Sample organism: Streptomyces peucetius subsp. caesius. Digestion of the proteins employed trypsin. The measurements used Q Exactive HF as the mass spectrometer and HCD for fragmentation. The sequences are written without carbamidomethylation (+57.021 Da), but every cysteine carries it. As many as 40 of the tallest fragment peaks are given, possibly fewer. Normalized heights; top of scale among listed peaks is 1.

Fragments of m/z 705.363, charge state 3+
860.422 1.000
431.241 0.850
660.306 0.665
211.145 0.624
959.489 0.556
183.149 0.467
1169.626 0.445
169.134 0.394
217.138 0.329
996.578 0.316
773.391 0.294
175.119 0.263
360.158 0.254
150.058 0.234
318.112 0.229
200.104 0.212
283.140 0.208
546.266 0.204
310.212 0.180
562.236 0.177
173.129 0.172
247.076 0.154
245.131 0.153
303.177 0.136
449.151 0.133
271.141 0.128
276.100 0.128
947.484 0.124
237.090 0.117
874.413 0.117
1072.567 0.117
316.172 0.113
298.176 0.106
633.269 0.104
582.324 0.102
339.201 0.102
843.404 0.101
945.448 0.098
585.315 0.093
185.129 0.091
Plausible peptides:
1. IMDMAIAAGAPLVSLNDGAGAR 0.99
Elemental formula: C89H152N26O29S2
Theoretical neutral mass: 2113.0660 Da
Share of listed intensity explained: 79%
Backbone bonds with an ion: 14 of 21
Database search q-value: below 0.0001
Measured neutral mass: 2113.067 Da
Labelled peaks:
  860.422 y9
  431.241 y5
  660.306 y7
  211.145 int(PL)
  959.489 y10
  183.149 int(PL-CO)
  1169.626 y12
  217.138 a2
  773.391 y8
  175.119 y1
  360.158 b3
  318.112 int(DMA)
  200.104 int(AAG)
  546.266 y6
  310.212 int(PLV)
  562.236 b5
  247.076 int(MD)
  245.131 b2
  303.177 y3
  449.151 int(MDMA)
  271.141 int(AAGA)
  874.413 b9
  1072.567 y11
  339.201 int(GAPL)
  843.404 y9-NH3
  945.448 b10
  585.315 y12^2
  185.129 int(AI)